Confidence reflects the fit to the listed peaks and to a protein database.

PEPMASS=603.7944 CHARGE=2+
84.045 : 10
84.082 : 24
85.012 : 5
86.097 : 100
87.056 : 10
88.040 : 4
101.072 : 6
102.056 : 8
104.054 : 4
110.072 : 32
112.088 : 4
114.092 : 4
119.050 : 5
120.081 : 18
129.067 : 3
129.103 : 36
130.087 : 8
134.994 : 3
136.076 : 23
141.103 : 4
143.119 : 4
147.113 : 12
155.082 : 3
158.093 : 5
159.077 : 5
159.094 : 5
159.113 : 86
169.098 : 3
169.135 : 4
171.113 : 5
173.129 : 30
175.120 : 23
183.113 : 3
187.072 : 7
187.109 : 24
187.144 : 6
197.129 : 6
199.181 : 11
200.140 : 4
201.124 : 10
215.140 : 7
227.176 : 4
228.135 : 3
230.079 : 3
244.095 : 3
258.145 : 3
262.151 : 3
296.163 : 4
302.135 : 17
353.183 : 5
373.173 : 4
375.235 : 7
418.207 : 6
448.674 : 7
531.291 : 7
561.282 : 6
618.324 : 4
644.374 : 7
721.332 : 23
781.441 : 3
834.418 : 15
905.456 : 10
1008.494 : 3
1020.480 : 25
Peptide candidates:
* SVDALCNELSR (99%)
Molecular formula: C48H83N15O19S
Error: +2.7 ppm
Explained intensity: 59%
Cleavages seen: 8 of 10
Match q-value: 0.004
Protein match: Chaperonin GroEL (groEL, Q1PZK4)
Species: Kuenenia stuttgartiensis
Stretches of unproven order: S1-V2, N7-E8
What each peak is: 175.120 -> y1, 262.151 -> y2, 375.235 -> y3, 618.324 -> y5, 721.332 -> y6, 834.418 -> y7, 905.456 -> y8, 1020.480 -> y9, 187.109 -> b2, 302.135 -> b3, 373.173 -> b4, 158.093 -> y1-NH3, 169.098 -> b2-H2O, 159.113 -> a2, 159.077 -> internal DA-CO, 173.129 -> internal LS-CO, 183.113 -> internal LS-H2O, 187.072 -> internal DA, 201.124 -> internal LS, 244.095 -> internal NE, 84.045 -> Imm-E-H2O, 86.097 -> Imm-L/I, 87.056 -> Imm-N, 88.040 -> Imm-D, 102.056 -> Imm-E, 112.088 -> Imm-R-NH3

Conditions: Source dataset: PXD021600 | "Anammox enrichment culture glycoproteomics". Species listed for the study: Candidatus Kuenenia stuttgartensis and Candidatus Brocadia sapporoensis. Experimental condition: material: enrichment culture biomass. Proteins were cut into peptides with trypsin. Fragment spectra were generated by HCD and measured on Q Exactive.